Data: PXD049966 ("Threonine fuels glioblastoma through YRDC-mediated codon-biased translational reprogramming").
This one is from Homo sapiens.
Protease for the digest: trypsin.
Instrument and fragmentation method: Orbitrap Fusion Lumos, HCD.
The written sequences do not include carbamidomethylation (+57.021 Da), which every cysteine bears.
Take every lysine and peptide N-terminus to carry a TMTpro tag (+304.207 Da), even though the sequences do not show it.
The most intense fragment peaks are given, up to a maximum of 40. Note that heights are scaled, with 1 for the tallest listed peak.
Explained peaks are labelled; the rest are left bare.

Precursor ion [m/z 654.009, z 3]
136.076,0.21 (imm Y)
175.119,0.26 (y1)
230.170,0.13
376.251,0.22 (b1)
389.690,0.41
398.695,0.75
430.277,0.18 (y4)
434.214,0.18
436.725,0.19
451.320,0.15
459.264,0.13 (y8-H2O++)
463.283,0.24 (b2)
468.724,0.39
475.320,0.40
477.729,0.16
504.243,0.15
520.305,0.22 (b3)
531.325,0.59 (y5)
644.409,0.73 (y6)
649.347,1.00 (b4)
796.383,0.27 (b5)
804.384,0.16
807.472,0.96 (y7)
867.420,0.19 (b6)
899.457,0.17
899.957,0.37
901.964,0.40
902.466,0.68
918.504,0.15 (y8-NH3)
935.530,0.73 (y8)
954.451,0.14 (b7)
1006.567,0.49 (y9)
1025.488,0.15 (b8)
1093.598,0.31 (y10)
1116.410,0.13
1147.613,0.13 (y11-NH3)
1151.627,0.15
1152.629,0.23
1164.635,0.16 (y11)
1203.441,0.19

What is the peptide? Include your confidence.
ASGEM[Oxidation]ASAQYITAALR
Conf.: firm, 99%

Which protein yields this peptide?
Ubiquitin carboxyl-terminal hydrolase 14 (USP14, P54578), residues 142 to 157.

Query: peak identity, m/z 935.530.
The signal at m/z 935.530 corresponds to y8, namely the last 8 residues (QYITAALR), charge 1+.